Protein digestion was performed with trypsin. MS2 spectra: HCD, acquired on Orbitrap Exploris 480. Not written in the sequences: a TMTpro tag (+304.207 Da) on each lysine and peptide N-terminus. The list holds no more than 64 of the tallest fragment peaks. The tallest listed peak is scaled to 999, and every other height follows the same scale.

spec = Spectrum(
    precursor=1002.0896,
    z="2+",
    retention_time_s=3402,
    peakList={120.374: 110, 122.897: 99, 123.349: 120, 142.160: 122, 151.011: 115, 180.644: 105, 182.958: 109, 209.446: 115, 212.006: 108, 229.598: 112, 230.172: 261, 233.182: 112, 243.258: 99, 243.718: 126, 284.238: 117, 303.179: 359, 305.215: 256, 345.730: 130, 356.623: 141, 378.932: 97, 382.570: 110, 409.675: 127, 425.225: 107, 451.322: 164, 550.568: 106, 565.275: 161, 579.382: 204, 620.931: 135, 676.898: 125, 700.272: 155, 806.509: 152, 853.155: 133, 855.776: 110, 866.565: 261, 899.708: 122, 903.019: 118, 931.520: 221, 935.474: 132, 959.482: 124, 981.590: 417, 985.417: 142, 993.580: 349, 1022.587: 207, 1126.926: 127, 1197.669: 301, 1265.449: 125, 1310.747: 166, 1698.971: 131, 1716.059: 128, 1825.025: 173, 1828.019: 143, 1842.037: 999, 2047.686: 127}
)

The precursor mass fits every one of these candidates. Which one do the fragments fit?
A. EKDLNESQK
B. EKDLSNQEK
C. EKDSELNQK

EKDSELNQK, listed as C. The number of matched b and y ions is 5 for A, 4 for B and 8 for C.

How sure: very high, 99%
Ions assigned:
y1 451.32
y2 579.38
y4 806.51
y6 1022.59
b2 866.57
b3 981.59
b5 1197.67
b6 1310.75
precursor-NH3++ 993.58
cleaved tag 305.22